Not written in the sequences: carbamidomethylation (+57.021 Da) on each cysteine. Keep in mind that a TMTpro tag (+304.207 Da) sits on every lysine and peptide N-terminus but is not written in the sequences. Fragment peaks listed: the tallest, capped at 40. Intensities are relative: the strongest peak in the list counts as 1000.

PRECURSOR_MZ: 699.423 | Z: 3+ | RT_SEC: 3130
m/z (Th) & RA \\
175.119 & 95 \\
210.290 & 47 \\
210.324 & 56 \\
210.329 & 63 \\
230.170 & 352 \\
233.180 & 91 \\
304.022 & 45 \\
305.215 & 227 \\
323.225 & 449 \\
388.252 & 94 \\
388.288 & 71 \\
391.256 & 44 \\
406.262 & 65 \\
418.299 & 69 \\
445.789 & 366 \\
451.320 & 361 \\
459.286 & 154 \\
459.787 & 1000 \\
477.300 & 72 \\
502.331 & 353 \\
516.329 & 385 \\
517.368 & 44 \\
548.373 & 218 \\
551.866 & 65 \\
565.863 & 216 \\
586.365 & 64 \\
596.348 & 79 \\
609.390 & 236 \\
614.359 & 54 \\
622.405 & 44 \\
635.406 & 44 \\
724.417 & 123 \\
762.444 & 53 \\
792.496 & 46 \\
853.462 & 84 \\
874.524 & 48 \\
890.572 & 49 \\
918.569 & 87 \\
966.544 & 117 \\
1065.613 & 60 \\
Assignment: no reliable match

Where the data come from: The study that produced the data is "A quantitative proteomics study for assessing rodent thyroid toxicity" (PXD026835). The sample was sourced from Rattus norvegicus. Recorded for this sample: strain: Wistar (RjHan:WI), male; material: liver; fraction: 1. Proteolysis was carried out with trypsin. Acquisition: HCD on Q Exactive HF.